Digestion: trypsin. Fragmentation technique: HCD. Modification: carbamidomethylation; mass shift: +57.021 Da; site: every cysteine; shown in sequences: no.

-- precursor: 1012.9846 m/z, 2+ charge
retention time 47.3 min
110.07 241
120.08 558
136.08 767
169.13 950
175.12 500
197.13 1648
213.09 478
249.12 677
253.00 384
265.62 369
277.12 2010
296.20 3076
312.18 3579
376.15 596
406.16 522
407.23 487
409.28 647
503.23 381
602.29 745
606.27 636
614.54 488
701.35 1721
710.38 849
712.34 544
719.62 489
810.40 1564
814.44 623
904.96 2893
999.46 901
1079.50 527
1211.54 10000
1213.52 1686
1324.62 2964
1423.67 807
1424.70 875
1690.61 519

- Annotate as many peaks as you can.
  - 175.12: y_1 +R
- 312.18: y_2 +H
- 999.46: y_8
- 1211.54: y_10 +PD
- 606.27: y_10++
- 1324.62: y_11 +L
- 1423.67: y_12 +V
- 712.34: y_12++
- 810.40: y_14++ +PV
- 277.12: b_2 +FE
- 406.16: b_3 +E
- 602.29: b_5 +PV
- 701.35: b_6 +V
- 814.44: b_7 +L
- 249.12: a_2
- 169.13: internal-PV-CO
- 197.13: internal-PV
- 213.09: internal-PD
- 296.20: internal-PVV
- 409.28: internal-PVVL
- 110.07: immonium H
- 120.08: immonium F

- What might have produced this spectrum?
  FEEPVVLPDLDDQTDHR
Assignment confidence: 99%

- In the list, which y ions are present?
  y1, y2, y8, y10, y11, y12 and y14.